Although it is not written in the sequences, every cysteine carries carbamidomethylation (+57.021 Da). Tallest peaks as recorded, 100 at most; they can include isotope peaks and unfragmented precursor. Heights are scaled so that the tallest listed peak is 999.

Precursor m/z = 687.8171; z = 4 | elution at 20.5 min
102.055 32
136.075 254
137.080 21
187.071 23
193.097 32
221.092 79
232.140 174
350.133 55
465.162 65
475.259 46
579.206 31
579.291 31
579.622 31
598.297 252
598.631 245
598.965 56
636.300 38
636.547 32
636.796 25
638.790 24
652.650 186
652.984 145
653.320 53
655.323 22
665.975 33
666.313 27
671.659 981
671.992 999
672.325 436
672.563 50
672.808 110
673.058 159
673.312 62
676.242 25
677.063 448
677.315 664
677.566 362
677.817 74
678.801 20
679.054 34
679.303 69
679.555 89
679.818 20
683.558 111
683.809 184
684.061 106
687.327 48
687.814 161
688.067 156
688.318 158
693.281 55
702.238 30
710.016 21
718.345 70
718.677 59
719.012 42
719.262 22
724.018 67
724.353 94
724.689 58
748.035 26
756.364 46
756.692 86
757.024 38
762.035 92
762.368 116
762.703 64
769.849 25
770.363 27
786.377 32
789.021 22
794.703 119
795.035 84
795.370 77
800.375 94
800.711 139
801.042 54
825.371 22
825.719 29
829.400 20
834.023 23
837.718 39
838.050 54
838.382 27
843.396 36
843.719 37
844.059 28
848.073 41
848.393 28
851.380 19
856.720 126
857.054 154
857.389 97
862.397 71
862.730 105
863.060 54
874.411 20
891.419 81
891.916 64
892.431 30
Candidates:
* YGEDNRGYGGSQGGGRGRGGYDKDGRG - 60%
Observed mass: 2747.239 Da
Peaks accounted for: 102.055 (immonium E) | 136.075 (immonium Y) | 137.080 (immonium Y isotope) | 193.097 (a2) | 221.092 (b2) | 232.140 (y2) | 350.133 (b3) | 465.162 (b4) | 579.206 (b5) | 683.558 (precursor-NH3++++) | 683.809 (precursor-NH3++++ isotope) | 684.061 (precursor-NH3++++ 2nd isotope) | 687.814 (precursor++++) | 688.067 (precursor++++ isotope) | 688.318 (precursor++++ 2nd isotope) | 724.018 (y22+++) | 724.353 (y22+++ isotope) | 724.689 (y22+++ 2nd isotope) | 762.035 (y23+++) | 762.368 (y23+++ isotope) | 762.703 (y23+++ 2nd isotope) | 800.375 (y24+++) | 800.711 (y24+++ isotope) | 801.042 (y24+++ 2nd isotope) | 843.396 (y25+++) | 862.397 (y26+++) | 862.730 (y26+++ isotope) | 863.060 (y26+++ 2nd isotope)

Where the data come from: This sample is of Homo sapiens origin. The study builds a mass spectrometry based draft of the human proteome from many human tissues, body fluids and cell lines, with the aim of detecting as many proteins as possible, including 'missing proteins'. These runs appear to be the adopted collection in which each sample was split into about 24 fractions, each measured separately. Fragmentation type: HCD.